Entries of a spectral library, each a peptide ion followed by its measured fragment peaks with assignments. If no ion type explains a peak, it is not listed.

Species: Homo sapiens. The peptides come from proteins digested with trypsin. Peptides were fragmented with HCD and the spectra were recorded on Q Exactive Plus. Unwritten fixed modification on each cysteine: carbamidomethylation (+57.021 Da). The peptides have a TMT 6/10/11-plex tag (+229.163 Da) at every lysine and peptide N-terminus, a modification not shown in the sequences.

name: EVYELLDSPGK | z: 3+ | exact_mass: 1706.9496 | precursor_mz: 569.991
# mass/charge | RelativeIntensity | assignment
136.075 | 12 | immonium Y
201.122 | 3 | int LD-CO
229.117 | 5 | int LD
230.169 | 24 | whole tag
265.677 | 27 | y3(2+)
331.216 | 4 | a1
359.210 | 10 | b1
376.273 | 21 | y1
430.284 | 6 | a2
433.295 | 43 | y2
458.279 | 21 | b2
530.347 | 46 | y3
593.347 | 4 | a3
617.379 | 17 | y4
621.341 | 21 | b3
714.394 | 7 | y5-H2O
722.388 | 13 | a4
732.405 | 13 | y5
750.383 | 100 | b4
835.472 | 5 | a5
845.454 | 2 | b5-H2O
863.466 | 35 | b5
1091.576 | 7 | b7
END
Confidence in the match: 99%

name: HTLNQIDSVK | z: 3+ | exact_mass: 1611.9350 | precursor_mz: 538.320
# mass/charge | RelativeIntensity | assignment
230.169 | 70 | whole tag
234.641 | 12 | b2(2+)
243.108 | 11 | int NQ
291.183 | 8 | b3(2+)
348.204 | 40 | b4(2+)
367.227 | 28 | b1
376.274 | 95 | y1
403.720 | 12 | b5-NH3(2+)
412.233 | 29 | b5(2+)
450.264 | 12 | b2-H2O
468.275 | 46 | b2
475.342 | 28 | y2
562.373 | 68 | y3
563.348 | 10 | b3-H2O
581.358 | 35 | b3
659.390 | 11 | y4-H2O
677.400 | 100 | y4
695.401 | 61 | b4
790.484 | 18 | y5
806.431 | 7 | b5-NH3
823.460 | 23 | b5
918.545 | 32 | y6
END
Confidence in the match: 99%